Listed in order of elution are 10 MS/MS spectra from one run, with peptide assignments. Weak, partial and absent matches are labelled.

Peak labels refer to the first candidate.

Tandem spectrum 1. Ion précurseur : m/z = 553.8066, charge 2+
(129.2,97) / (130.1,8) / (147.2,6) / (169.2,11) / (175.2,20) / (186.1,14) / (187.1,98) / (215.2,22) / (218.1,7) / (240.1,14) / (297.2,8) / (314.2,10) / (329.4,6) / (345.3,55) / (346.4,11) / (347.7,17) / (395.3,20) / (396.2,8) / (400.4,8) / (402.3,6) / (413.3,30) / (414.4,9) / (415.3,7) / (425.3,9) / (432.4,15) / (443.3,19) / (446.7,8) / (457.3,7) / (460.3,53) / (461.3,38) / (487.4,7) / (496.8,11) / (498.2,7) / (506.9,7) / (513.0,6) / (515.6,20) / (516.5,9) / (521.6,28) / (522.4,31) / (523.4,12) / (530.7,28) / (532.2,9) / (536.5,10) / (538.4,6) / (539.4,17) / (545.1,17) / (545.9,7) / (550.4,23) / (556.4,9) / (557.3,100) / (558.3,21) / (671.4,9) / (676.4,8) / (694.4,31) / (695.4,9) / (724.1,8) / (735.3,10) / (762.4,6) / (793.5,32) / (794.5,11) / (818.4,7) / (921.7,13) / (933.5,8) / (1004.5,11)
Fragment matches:
mz,ion
169.2,b2-NH3
175.2,y1
186.1,b2
297.2,b3-NH3
314.2,b3
345.3,y3
347.7,y6^2+
395.3,b4-H2O
413.3,b4
414.4,b4 iso1
443.3,y4-NH3
460.3,y4
545.1,precursor-H2O^2+
550.4,b5
557.3,y5
558.3,y5 iso1
676.4,y6-H2O
694.4,y6
695.4,y6 iso1
762.4,b7
793.5,y7
794.5,y7 iso1
921.7,y8
Putative IDs: {"GQKVHPN[Deamidated]GIR": "98%"}
Chemical formula: C47H79N17O14; Matched intensity: 45%; Order not fixed by the main ion series: G1-Q2, G8-I9

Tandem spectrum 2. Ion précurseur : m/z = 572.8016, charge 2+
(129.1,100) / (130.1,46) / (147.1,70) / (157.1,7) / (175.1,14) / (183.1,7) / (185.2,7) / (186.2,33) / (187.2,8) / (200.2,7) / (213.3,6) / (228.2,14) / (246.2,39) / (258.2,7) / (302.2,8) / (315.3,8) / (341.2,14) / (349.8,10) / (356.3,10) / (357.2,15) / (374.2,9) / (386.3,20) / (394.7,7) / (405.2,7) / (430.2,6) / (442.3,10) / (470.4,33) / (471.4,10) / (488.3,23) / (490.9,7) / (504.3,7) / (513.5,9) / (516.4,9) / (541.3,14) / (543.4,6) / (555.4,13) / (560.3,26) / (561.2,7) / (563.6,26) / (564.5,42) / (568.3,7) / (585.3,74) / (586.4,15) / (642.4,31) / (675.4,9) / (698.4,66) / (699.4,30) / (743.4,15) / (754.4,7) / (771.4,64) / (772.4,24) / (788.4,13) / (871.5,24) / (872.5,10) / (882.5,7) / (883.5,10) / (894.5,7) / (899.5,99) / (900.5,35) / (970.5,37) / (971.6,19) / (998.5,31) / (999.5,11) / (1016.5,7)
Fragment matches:
mz,ion
129.1,a1
147.1,y1
200.2,a2
228.2,b2
246.2,y2
341.2,b3
356.3,y3-H2O
357.2,y3-NH3
374.2,y3
386.3,b7^2+
442.3,a4
470.4,b4
471.4,b4 iso1
543.4,y5-NH3
560.3,y5
561.2,y5 iso1
563.6,precursor-H2O^2+
568.3,b5-NH3
585.3,b5
586.4,b5 iso1
642.4,b6
675.4,y6
743.4,a7
754.4,b7-NH3
771.4,b7
772.4,b7 iso1
882.5,b8-NH3
899.5,b8
900.5,b8 iso1
998.5,b9
999.5,b9 iso1
Putative IDs: {"RALEN[Deamidated]GEQVK": "99%"}
Chemical formula: C47H81N15O18; Matched intensity: 61%; Order not fixed by the main ion series: R1-A2

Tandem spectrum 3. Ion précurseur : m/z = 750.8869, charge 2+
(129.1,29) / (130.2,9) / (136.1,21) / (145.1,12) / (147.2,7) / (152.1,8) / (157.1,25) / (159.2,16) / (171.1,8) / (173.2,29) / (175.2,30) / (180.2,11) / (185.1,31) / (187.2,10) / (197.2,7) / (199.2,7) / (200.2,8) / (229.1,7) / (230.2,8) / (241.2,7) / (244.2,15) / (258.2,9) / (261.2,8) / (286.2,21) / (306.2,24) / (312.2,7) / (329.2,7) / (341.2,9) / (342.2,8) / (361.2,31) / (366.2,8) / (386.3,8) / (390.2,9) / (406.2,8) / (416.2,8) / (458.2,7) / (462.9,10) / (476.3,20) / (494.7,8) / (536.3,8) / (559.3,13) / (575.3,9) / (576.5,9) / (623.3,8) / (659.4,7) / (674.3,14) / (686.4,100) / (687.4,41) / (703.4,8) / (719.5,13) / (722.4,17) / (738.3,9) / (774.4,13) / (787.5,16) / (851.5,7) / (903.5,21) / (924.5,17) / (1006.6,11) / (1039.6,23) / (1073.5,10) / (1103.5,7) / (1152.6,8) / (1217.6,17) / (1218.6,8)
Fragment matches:
mz,ion
157.1,y1-H2O or a2
175.2,y1
185.1,b2
286.2,y2-H2O
341.2,b4
361.2,y3
458.2,y4-H2O
476.3,y4
575.3,y5
686.4,y6-NH3
687.4,y6-NH3 iso1
703.4,y6
774.4,y7
903.5,y8
1073.5,y10
1217.6,y12
1218.6,y12 iso1
Putative IDs: {"ALVGSGIEAQVN[Deamidated]GER": "98%"}
Chemical formula: C62H105N19O24; Matched intensity: 43%; Order not fixed by the main ion series: A1-L2, G6-I7, G13-E14

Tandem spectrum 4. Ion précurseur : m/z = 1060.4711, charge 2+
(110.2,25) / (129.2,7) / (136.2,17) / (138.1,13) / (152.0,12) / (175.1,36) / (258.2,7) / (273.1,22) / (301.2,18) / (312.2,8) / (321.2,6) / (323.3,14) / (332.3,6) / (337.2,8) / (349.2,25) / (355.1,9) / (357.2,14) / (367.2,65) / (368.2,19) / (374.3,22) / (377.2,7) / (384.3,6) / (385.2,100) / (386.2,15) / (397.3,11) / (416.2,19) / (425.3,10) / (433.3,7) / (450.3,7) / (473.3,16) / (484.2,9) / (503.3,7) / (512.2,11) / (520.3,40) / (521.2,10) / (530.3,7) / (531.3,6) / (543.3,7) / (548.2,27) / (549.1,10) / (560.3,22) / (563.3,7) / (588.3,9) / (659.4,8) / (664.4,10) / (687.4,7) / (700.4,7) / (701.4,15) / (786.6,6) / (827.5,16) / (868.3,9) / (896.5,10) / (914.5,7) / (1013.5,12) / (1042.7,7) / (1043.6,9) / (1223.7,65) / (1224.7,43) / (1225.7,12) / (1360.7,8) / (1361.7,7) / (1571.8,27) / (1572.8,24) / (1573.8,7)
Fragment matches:
mz,ion
110.2,imm. H
136.2,imm. Y
175.1,y1
273.1,y2-NH3
357.2,a3
367.2,b3-H2O
368.2,b3-H2O iso1
385.2,b3
386.2,b3 iso1
433.3,y3-NH3
450.3,y3
520.3,a4
530.3,b4-H2O
548.2,b4
549.1,b4 iso1
563.3,y4
664.4,y5
786.6,y12^2+
827.5,y6
868.3,a7 or y13^2+
896.5,b7
1013.5,y7
1223.7,y9
1224.7,y9 iso1
1360.7,y10
1361.7,y10 iso1
1571.8,y12
1572.8,y12 iso1
Putative IDs: {"C[Carbamidomethyl]SHYPNHPLWYTLC[Carbamidomethyl]DR at M+1": "99%"}
Chemical formula: C94H131N27O26S2; Matched intensity: 63%; Order not fixed by the main ion series: C1-H3, P5-N6, P8-L9, C14-D15

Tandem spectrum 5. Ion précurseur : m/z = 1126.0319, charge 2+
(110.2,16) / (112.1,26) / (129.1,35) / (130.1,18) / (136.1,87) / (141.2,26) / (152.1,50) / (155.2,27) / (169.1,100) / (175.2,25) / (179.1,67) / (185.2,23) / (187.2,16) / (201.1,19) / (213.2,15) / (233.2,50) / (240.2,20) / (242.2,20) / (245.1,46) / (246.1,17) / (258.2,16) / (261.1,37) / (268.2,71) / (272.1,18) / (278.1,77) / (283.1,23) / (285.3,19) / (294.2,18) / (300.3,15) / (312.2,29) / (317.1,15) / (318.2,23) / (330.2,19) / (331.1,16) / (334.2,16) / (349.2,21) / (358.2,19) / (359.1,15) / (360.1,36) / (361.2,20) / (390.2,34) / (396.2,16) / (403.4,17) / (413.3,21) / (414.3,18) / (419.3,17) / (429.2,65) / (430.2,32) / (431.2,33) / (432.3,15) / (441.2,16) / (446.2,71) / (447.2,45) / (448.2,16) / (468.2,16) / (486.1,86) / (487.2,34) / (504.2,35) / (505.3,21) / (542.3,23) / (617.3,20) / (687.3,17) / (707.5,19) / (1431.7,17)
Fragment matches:
mz,ion
136.1,imm. Y
179.1,y1
240.2,a3
268.2,b3
278.1,y2
349.2,y3
403.4,a4
413.3,b4-H2O
431.2,b4
446.2,y4
542.3,b5-H2O
707.5,b6 or y13-H2O^2+
1431.7,y13
Putative IDs: {"LGPYEFIC[Carbamidomethyl]TGRPDEGIPAVC[Carbamidomethyl]": "90%"}
Chemical formula: C99H151N25O31S2; Matched intensity: 28%; Order not fixed by the main ion series: L1-P3, E5-I7, C8-I16

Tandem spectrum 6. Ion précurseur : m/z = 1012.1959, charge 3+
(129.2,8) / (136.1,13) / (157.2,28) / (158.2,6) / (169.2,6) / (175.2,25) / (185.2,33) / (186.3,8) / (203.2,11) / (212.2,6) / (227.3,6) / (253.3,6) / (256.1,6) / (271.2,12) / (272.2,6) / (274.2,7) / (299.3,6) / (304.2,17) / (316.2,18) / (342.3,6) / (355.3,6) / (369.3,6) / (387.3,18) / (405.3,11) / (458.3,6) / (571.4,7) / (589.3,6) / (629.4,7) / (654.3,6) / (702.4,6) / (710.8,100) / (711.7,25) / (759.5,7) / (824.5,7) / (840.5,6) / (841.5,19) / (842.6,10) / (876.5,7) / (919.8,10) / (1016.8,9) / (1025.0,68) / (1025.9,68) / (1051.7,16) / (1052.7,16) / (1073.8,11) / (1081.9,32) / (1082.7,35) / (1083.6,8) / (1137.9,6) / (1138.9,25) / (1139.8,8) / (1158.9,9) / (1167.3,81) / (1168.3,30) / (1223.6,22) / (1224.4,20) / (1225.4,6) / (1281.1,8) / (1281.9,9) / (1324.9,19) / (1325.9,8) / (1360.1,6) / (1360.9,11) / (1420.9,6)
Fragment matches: none
Putative IDs: no confident match

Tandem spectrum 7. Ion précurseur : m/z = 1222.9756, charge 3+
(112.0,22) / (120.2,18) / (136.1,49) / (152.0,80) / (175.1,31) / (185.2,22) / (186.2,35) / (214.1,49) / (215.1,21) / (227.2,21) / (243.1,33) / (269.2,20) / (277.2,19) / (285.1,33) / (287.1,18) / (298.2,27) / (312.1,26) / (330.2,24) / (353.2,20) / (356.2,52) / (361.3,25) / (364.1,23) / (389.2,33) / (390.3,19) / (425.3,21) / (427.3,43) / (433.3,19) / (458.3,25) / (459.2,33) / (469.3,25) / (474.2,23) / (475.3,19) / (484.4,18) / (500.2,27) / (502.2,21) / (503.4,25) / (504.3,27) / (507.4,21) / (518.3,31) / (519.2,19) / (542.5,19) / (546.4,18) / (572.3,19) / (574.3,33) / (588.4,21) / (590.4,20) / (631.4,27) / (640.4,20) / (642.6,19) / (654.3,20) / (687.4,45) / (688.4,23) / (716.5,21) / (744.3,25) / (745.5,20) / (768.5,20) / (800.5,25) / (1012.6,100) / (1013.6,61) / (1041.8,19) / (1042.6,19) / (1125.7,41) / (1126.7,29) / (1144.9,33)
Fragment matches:
mz,ion
120.2,imm. F
152.0,y2^2+
175.1,y1
186.2,a2
214.1,b2
285.1,b3
458.3,y7^2+
459.2,a5
469.3,b5-H2O
503.4,y4
640.4,y5
654.3,b7-H2O
768.5,y6
1012.6,y8
1013.6,y8 iso1
1041.8,y18^2+ or y27^3+
1125.7,y9
1126.7,y9 iso1
Putative IDs: {"VNATTGQPLSFELLLPASSNSQWVLPFQHSLQR at M+1": "85%"}
Chemical formula: C166H257N45O49; Matched intensity: 37%; Order not fixed by the main ion series: V1-N2, T4-V24, S30-L31

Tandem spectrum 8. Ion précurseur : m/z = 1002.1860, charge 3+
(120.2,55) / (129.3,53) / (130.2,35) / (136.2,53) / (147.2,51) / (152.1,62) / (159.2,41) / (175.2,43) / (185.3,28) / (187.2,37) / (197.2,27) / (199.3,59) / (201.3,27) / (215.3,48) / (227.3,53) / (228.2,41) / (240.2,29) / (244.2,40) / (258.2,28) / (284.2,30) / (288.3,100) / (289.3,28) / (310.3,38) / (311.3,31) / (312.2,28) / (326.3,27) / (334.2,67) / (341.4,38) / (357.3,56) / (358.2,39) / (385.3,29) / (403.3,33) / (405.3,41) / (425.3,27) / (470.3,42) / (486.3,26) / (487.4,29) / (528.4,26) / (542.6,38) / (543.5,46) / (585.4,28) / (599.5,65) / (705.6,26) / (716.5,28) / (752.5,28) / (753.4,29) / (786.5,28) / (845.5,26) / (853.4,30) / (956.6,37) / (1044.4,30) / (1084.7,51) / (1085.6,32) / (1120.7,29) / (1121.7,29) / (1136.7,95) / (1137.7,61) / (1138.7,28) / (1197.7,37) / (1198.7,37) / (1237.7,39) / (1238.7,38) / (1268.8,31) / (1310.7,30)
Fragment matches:
mz,ion
120.2,imm. F
159.2,imm. W
175.2,y1
215.3,a2
288.3,y2
403.3,y3
528.4,b4
599.5,b10^2+
752.5,y6
753.4,b6-NH3
853.4,y7
956.6,b8
1084.7,b9
1085.6,b9 iso1
1136.7,y9
1137.7,y9 iso1
1197.7,b10
1237.7,y10
1238.7,y10 iso1
1310.7,b11
Putative IDs: {"EIREELGEQLLLTEITPWTFSDDIR at M+1": "99%"}
Chemical formula: C134H211N33O45; Matched intensity: 36%; Order not fixed by the main ion series: E1-E4, E5-E8, L12-I15, P17-W18, F20-D22

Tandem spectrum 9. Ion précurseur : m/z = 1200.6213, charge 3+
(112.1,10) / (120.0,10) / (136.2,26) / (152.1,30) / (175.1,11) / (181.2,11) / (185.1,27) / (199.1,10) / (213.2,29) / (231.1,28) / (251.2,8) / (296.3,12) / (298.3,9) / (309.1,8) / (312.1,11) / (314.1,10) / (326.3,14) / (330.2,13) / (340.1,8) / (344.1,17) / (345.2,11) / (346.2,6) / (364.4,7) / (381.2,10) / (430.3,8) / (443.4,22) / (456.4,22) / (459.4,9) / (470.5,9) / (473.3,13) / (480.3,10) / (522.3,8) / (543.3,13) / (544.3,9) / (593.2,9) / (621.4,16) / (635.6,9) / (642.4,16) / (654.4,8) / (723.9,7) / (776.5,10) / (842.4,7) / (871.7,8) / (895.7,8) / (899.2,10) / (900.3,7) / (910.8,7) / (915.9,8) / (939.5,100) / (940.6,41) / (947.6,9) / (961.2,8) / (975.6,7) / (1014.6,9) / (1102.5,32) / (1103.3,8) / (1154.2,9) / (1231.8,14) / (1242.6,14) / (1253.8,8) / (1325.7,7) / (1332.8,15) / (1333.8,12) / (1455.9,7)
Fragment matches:
mz,ion
120.0,imm. F
136.2,imm. Y
175.1,y1
185.1,a2
213.2,b2
296.3,b3-H2O
314.1,b3
443.4,b4
456.4,y4
470.5,y9^2+
543.3,y5
642.4,y6
723.9,y13^2+
842.4,y8
939.5,y9
940.6,y9 iso1
947.6,b8
1102.5,y10
1103.3,y10 iso1
1231.8,y11
1242.6,y22^2+
1332.8,y12
1333.8,y12 iso1
Putative IDs: {"IVTEIFDEVAEAHLIQ[Deamidated]PTFITEYPAEVSPLAR": "60%", "IVTEIFDEVAEAHLIQPTFITEYPAEVSPLAR at M+1": "20%"}
Either deamidation, or the instrument picked a heavier isotope.

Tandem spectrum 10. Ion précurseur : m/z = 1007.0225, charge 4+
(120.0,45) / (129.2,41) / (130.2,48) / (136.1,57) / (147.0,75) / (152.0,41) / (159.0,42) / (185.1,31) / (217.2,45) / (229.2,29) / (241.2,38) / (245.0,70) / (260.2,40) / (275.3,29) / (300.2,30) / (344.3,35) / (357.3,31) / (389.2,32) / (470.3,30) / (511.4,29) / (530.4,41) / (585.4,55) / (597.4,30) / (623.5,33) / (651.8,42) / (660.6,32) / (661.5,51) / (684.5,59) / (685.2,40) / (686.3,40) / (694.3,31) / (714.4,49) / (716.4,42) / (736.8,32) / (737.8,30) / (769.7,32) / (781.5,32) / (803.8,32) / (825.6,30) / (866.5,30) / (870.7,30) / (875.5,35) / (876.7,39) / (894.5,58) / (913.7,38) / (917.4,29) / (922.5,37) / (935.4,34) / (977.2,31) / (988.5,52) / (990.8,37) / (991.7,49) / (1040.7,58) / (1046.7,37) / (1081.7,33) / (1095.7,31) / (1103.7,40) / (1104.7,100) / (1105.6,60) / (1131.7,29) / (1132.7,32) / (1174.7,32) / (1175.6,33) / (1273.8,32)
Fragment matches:
mz,ion
120.0,imm. F
129.2,a1 or y1-H2O
147.0,y1
275.3,y2
357.3,b3
470.3,b4
530.4,y5
585.4,b5
661.5,y6
684.5,b13^2+
694.3,b19^3+
714.4,b6
875.5,y8
988.5,y9
1040.7,b19^2+
1103.7,y10
1104.7,b20^2+
1131.7,b11
1174.7,y11
Putative IDs: {"RISLDEAMASGHVKEQDLVQPFVEGLADIVDMAAIQK at M+1": "98%"}
Chemical formula: C175H287N47O57S2; Matched intensity: 34%; Order not fixed by the main ion series: R1-S3, A7-G11, H12-V13, K14-V19, P21-L26, V30-D31, A33-I35

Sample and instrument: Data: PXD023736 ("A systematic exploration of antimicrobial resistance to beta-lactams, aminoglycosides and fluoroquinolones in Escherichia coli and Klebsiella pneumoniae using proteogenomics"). The sample analysed here came from Escherichia coli. Clinical Escherichia coli and Klebsiella pneumoniae isolates were profiled by whole genome sequencing, broth microdilution susceptibility testing and shotgun proteomics to see which antimicrobial resistance proteins can be detected by LC-MS/MS and explain resistance to beta-lactams, aminoglycosides and fluoroquinolones. Protein abundances, including porins, were compared between resistant and susceptible isolates. The protease used was trypsin. These are HCD spectra acquired on Orbitrap Fusion Lumos. Fragment masses are of low resolution, good to about 0.5 m/z.